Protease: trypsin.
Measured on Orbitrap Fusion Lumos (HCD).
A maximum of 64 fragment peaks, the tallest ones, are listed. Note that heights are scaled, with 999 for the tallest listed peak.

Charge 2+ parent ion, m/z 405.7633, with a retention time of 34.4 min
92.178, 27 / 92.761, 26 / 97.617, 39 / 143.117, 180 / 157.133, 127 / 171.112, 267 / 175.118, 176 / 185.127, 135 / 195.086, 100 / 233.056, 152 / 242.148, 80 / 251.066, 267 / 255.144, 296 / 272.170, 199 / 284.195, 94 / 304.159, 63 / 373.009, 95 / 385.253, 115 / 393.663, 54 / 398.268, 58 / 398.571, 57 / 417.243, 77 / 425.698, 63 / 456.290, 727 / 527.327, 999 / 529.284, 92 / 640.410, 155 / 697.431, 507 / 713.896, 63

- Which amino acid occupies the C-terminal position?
  It is arginine (R).

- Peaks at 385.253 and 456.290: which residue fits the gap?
  The match is alanine (A): gap 71.037, residue mass 71.037.

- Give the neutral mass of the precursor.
  809.512 Da; that is (m/z − 1.00728) times 2.

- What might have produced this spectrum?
  - LGLAAIPR (confident)

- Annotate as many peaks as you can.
  143.117 (a2+) | 157.133 (internal LA-CO) | 171.112 (b2+) | 175.118 (y1+) | 185.127 (internal LA) | 242.148 (internal GLA) | 255.144 (y2-NH3+) | 272.170 (y2+) | 284.195 (b3+) | 385.253 (y3+) | 456.290 (y4+) | 527.327 (y5+) | 640.410 (y6+) | 697.431 (y7+)

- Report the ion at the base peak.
  The identity of the m/z 527.327 peak is y5+: the last 5 residues (AAIPR), charge 1+.

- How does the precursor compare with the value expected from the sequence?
  Taking 405.7634 as the calculated m/z, the error equals -0.3 ppm.